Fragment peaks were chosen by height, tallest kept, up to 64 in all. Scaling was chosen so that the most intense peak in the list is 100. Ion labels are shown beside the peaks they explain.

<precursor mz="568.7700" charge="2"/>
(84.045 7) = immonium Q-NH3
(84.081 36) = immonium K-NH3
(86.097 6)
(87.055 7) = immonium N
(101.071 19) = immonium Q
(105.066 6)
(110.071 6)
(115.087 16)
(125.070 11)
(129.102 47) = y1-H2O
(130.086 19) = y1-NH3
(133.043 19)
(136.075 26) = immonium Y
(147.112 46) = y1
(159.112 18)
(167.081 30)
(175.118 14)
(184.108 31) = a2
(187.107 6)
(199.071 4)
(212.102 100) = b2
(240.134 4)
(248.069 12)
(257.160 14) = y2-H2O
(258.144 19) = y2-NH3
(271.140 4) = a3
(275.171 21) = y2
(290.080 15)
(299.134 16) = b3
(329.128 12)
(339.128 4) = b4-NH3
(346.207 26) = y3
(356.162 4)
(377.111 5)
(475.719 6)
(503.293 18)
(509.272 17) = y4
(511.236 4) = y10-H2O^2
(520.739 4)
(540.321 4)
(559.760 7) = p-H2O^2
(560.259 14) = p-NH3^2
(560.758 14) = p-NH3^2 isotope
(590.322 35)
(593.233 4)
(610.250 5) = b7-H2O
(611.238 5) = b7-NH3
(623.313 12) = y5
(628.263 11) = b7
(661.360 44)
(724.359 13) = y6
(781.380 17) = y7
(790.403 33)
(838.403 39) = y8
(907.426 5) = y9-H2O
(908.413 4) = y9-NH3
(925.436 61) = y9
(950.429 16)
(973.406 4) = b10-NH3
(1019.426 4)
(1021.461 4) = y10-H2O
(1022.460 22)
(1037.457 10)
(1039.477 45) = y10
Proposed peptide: PNSGGTNYAQK
Posterior probability: 99%
Could also be: none
Modified residues: none; Elemental formula: C47H73N15O18; Calculated monoisotopic mass: 1135.5258 Da; Precursor mass error: -0.3 ppm; Explained intensity: 65%; Taxon: Homo sapiens; Measured neutral mass: 1135.525 Da

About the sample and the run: The sample material stems from Homo sapiens. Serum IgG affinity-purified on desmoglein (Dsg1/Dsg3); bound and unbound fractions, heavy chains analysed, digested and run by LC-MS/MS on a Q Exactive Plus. Recorded for this sample: material: serum antibodies; extract: desmoglein affinity column unbound fraction; method: LC-MS/MS, Q Exactive Plus. The experiment used HCD for fragmentation.